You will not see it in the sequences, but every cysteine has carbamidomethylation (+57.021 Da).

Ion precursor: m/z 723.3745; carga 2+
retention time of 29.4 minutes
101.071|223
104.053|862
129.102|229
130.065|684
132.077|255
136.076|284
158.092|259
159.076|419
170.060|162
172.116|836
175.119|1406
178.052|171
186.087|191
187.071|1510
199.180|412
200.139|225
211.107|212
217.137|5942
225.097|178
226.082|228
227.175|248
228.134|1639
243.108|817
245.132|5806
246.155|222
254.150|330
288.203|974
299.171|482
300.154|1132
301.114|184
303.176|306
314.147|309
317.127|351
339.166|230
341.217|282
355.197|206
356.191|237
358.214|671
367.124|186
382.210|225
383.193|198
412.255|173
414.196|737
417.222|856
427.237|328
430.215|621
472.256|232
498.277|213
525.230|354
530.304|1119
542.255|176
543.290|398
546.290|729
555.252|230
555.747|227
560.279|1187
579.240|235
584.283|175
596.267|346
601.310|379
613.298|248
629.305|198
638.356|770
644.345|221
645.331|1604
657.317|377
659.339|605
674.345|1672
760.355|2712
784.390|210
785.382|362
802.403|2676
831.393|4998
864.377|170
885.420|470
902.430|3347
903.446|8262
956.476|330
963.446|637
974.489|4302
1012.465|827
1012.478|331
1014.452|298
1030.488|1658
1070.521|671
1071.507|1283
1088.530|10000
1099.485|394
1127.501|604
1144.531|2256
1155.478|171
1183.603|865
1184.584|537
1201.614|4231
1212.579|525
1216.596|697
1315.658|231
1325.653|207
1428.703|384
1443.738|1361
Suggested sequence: MLINATQQEELR 0.99
PTMs: none | Molecular formula: C60H104N18O21S | Precursor error: +0.0 ppm | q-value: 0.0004 | Measured neutral mass: 1444.734 Da | Residues the ladder does not order: M1-L2
Annotated peaks: 101.071 -> immonium Q | 104.053 -> immonium M | 158.092 -> y1-NH3 | 175.119 -> y1 | 186.087 -> int(NA) | 199.180 -> int(LI-CO) | 200.139 -> int(IN-CO) | 217.137 -> a2 | 227.175 -> int(LI) | 228.134 -> int(IN) | 245.132 -> b2 | 288.203 -> y2 | 299.171 -> int(INA) | 341.217 -> int(LIN) | 358.214 -> b3 | 412.255 -> int(LINA) | 472.256 -> b4 | 543.290 -> b5 | 546.290 -> y4 | 601.310 -> y10^2 | 644.345 -> b6 | 657.317 -> y5-NH3 | 674.345 -> y5 | 784.390 -> y6-H2O | 785.382 -> y6-NH3 | 802.403 -> y6 | 903.446 -> y7 | 956.476 -> y8-H2O | 974.489 -> y8 | 1012.478 -> b9-NH3 | 1070.521 -> y9-H2O | 1071.507 -> y9-NH3 | 1088.530 -> y9 | 1183.603 -> y10-H2O | 1184.584 -> y10-NH3 | 1201.614 -> y10

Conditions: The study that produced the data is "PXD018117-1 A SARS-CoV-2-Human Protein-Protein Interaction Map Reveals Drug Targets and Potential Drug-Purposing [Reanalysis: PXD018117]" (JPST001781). Protease used: trypsin. Tandem mass spectra were obtained on Q Exactive Plus.